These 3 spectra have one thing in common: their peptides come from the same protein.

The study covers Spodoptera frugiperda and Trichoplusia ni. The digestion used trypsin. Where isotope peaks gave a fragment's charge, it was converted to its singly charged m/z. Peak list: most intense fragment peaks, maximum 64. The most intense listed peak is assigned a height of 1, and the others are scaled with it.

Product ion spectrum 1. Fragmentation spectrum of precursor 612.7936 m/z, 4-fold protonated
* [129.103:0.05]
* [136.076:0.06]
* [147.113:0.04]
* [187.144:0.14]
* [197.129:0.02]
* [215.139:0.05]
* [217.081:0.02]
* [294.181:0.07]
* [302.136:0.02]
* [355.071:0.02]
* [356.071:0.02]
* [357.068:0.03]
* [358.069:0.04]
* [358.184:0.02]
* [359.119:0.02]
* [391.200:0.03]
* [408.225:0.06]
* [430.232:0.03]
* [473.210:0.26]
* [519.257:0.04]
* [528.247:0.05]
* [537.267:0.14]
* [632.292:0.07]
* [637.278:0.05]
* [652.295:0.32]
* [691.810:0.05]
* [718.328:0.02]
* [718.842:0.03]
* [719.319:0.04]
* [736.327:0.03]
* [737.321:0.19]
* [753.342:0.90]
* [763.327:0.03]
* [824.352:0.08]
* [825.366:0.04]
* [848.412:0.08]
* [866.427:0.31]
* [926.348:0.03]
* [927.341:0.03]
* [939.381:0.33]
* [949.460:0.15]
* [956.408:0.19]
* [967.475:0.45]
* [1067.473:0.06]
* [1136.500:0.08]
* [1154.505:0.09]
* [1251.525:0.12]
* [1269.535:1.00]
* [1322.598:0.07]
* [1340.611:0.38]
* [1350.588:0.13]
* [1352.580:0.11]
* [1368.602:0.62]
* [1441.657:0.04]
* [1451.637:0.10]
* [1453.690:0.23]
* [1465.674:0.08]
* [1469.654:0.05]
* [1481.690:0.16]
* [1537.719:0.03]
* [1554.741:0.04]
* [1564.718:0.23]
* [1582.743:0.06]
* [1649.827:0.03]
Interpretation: RSNDYTSDKSDVITLTDENFK, 0.99
Annotation:
129.103 y1-H2O
136.076 immonium Y
147.113 y1
187.144 int. IT-CO
197.129 int. IT-H2O
215.139 int. IT
217.081 int. TD
294.181 y2
302.136 int. SDV
358.184 b3
359.119 int. DEN
391.200 y3-NH3
408.225 y3
430.232 int. KSDV
473.210 b4
519.257 y4-H2O
528.247 b14³⁺
537.267 y4
652.295 y5
737.321 b6
753.342 y6
824.352 b7
848.412 b15²⁺
866.427 y7
939.381 b8
949.460 y8-H2O
967.475 y8
1067.473 b9
1136.500 b10-H2O
1154.505 b10
1251.525 b11-H2O
1269.535 b11
1340.611 a12
1350.588 b12-H2O
1368.602 b12
1453.690 a13
1481.690 b13
1554.741 a14
1564.718 b14-H2O
1582.743 b14

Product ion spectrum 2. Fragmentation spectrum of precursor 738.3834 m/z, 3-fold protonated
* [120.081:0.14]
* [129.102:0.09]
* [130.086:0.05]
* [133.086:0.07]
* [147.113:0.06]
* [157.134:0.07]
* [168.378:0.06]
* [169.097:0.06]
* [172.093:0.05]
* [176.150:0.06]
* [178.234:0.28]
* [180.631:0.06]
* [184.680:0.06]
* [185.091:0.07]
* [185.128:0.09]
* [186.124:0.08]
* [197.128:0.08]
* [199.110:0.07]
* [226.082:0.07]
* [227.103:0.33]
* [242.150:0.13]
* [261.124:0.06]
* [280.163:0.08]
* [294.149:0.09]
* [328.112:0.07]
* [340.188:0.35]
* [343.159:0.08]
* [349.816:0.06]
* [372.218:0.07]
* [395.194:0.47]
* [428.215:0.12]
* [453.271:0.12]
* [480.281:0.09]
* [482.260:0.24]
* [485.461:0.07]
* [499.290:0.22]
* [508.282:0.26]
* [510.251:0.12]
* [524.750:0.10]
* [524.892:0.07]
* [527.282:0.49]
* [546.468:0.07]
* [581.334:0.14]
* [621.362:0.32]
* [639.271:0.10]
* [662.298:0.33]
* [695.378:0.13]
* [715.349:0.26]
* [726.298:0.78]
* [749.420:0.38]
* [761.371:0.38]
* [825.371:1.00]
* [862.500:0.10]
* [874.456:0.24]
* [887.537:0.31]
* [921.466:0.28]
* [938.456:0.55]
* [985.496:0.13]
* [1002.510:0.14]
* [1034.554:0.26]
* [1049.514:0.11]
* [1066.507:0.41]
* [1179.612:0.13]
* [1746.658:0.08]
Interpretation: LAENVPAPEIIQIVSEDTM(+15.99)K, 0.99
Annotation:
129.102 y1-H2O
130.086 y1-NH3
147.113 y1
157.134 a2
169.097 int. PA
185.128 b2
197.128 int. VP
199.110 int. PE-CO
227.103 int. PE
242.150 int. IQ
294.149 y2
340.188 int. PEI
343.159 int. ENV
395.194 y3
428.215 b4
453.271 int. PEII
499.290 a5
508.282 int. PAPEI
510.251 b5-NH3
524.750 y9-H2O²⁺
527.282 b5
581.334 int. PEIIQ
621.362 int. PAPEII
639.271 y5
662.298 y6-CH4SO
695.378 b7
726.298 y6
761.371 y7-CH4SO
825.371 y7
874.456 y8-CH4SO
921.466 b9
938.456 y8
1002.510 y9-CH4SO
1034.554 b10
1066.507 y9
1179.612 y10

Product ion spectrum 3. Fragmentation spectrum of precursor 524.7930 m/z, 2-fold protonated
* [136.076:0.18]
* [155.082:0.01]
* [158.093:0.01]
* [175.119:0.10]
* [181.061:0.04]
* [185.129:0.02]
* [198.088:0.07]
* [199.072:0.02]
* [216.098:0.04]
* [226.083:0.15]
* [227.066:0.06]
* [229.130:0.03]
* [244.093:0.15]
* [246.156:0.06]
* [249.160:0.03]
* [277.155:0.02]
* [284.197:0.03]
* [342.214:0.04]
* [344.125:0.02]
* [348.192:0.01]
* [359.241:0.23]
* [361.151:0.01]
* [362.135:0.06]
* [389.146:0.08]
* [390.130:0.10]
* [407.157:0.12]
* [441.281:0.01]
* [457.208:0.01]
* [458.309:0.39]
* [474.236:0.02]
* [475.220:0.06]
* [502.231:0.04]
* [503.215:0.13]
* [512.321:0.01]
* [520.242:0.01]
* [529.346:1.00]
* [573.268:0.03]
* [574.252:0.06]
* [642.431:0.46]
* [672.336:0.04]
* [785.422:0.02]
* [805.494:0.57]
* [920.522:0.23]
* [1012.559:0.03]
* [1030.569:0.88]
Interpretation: QDYLAVLAR, 0.99
Annotation:
136.076 immonium Y
158.093 y1-NH3
175.119 y1
185.129 int. LA
216.098 a2
226.083 b2-H2O
227.066 b2-NH3
229.130 y2-NH3
244.093 b2
246.156 y2
249.160 int. YL-CO
277.155 int. YL
284.197 int. LAV
342.214 y3-NH3
348.192 int. YLA
359.241 y3
389.146 b3-H2O
390.130 b3-NH3
407.157 b3
441.281 y4-NH3
458.309 y4
502.231 b4-H2O
503.215 b4-NH3
512.321 y5-NH3
520.242 b4
529.346 y5
573.268 b5-H2O
574.252 b5-NH3
642.431 y6
672.336 b6-H2O
785.422 b7-H2O
805.494 y7
920.522 y8

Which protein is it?
protein disulfide-isomerase (LOC113496778, A0A7E5VUT9, Trichoplusia ni).

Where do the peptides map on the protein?
RSNDYTSDKSDVITLTDENFK (140-160), LAENVPAPEIIQIVSEDTMK (258-277), QDYLAVLAR (302-310).

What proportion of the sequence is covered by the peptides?
The sequence coverage is 50 of 425 residues, equal to 12%.